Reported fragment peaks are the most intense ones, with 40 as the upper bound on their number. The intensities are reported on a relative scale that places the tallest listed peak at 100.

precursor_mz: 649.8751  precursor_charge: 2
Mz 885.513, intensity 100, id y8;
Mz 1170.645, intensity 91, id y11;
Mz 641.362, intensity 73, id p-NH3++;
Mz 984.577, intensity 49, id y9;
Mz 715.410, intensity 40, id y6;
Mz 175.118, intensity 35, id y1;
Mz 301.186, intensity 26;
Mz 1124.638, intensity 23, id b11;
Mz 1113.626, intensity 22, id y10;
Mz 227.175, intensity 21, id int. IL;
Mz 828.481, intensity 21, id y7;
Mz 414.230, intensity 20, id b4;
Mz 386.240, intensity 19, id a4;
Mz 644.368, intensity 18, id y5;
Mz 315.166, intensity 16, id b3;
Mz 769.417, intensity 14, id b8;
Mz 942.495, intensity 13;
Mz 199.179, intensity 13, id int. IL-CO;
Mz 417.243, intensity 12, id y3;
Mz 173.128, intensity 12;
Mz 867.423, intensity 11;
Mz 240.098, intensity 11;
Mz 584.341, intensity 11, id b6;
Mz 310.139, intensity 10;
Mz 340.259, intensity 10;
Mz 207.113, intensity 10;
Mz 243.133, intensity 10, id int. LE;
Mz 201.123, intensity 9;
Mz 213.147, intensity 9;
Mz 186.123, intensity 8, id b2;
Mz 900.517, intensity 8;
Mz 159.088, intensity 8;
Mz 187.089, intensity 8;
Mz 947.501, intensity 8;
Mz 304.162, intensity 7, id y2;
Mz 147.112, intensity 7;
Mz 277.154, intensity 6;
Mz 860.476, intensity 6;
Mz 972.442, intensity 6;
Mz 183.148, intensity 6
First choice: KGEVGLANILER [confident]
Precursor error: +0.2 ppm; Matched intensity: 77%; Measured neutral mass: 1297.736 Da; Order not shown by the fragments: none

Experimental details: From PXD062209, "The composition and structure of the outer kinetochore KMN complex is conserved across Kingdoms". Biological source: Arabidopsis thaliana. Conditions of this sample: material: cell suspension culture; extract: GSrhino affinity purification, on-bead digest. The proteins had been digested by trypsin. For these measurements the instrument was Q Exactive.